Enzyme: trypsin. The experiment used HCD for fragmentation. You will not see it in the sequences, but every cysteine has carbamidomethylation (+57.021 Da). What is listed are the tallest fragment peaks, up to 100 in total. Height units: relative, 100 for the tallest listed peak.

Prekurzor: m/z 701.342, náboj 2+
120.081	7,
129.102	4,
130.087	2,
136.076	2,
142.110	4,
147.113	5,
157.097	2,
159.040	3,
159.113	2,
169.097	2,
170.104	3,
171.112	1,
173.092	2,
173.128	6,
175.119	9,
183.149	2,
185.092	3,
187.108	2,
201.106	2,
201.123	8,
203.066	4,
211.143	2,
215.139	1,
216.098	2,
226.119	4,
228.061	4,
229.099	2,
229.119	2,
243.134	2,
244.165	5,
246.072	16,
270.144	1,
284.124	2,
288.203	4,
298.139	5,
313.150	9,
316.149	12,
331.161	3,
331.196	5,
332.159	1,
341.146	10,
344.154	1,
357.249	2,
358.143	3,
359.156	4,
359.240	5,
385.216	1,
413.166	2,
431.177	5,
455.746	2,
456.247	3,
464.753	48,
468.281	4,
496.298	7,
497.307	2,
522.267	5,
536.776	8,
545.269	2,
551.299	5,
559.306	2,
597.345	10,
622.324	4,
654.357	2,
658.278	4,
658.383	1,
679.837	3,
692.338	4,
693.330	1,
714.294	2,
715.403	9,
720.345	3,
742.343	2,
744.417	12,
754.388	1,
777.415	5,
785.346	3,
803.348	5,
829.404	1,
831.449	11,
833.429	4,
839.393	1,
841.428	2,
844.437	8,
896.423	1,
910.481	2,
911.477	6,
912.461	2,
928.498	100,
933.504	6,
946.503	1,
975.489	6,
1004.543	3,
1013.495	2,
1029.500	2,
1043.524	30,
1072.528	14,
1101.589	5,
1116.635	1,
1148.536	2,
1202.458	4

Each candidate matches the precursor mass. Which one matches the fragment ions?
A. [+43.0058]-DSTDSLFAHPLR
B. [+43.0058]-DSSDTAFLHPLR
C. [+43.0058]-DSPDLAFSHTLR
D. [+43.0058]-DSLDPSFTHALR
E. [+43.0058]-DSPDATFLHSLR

The answer is D.

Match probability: 0.99
Labelled peaks:
imm(F) 120.08
internal PS-CO 157.10
b1 159.04
internal SL-CO 173.13
y1 175.12
internal PS 185.09
internal SL 201.12
b2-H2O 228.06
internal LD 229.12
b2 246.07
y2 288.20
internal SLD-H2O 298.14
internal SLD 316.15
a3 331.16
internal PSF 332.16
b3-H2O 341.15
b3 359.16
y3 359.24
y8-H2O^2 455.75
y8^2 464.75
y4 496.30
y9^2 522.27
y5 597.35
y11^2 622.32
prec-H2O^2 692.34
y6 744.42
y7 831.45
y8-H2O 910.48
y8-NH3 911.48
y8 928.50
y9 1043.52